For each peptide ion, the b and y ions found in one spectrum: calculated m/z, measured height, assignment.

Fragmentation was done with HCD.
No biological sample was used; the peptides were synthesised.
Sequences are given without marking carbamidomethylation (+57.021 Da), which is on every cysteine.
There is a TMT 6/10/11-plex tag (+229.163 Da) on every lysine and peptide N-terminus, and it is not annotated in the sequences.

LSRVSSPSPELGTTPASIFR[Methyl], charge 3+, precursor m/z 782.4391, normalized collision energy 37
189.135, 230 = y1
293.697, 60 = b3(2+)
336.203, 40 = y2
343.254, 190 = b1
352.708, 130 = y6(2+)
386.748, 40 = b5(2+)
403.232, 20 = y7(2+)
430.264, 90 = b6(2+)
449.287, 20 = y3
478.790, 40 = b7(2+)
536.319, 1000 = y4
570.832, 50 = b9(2+)
586.387, 20 = b3
607.356, 90 = y5
635.354, 1000 = b10(2+)
651.856, 70 = y12(2+)
691.896, 300 = b11(2+)
704.409, 670 = y6
720.406, 340 = b12(2+)
743.899, 10 = y14(2+)
770.930, 240 = b13(2+)
805.457, 180 = y7
821.454, 270 = b14(2+)
859.520, 60 = b6
905.499, 70 = b16(2+)
906.504, 180 = y8
949.015, 100 = b17(2+)
963.526, 560 = y9
1002.031, 40 = y19(2+)
1005.557, 20 = b18(2+)
1043.605, 180 = b8
1076.610, 260 = y10
1079.091, 120 = b19(2+)
1205.652, 80 = y11
1269.700, 110 = b10
1302.705, 140 = y12
1382.784, 10 = b11
1389.737, 40 = y13
1439.806, 30 = b12
1486.790, 40 = y14
1540.853, 10 = b13
1641.901, 20 = b14

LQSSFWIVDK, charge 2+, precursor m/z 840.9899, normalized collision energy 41
343.254, 590 = b1
376.276, 1000 = y1
471.313, 470 = b2
491.303, 300 = y2
558.345, 270 = b3
590.371, 320 = y3
645.377, 490 = b4
703.455, 200 = y4
792.445, 570 = b5
889.534, 130 = y5
978.525, 380 = b6
1036.603, 50 = y6
1091.609, 170 = b7
1123.635, 40 = y7
1190.677, 50 = b8
1210.667, 40 = y8
1305.704, 70 = b9
1338.725, 30 = y9

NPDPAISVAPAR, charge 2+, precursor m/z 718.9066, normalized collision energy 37
175.119, 110 = y1
343.209, 80 = y3
344.213, 450 = b1
414.246, 40 = y4
441.266, 40 = b2
513.314, 20 = y5
556.293, 510 = b3
600.346, 60 = y6
713.430, 30 = y7
724.383, 80 = b5
784.468, 20 = y8
837.467, 40 = b6
881.520, 1000 = y9
924.499, 50 = b7
996.547, 20 = y10
1023.567, 30 = b8
1093.600, 190 = y11
1094.604, 110 = b9
1262.694, 20 = b11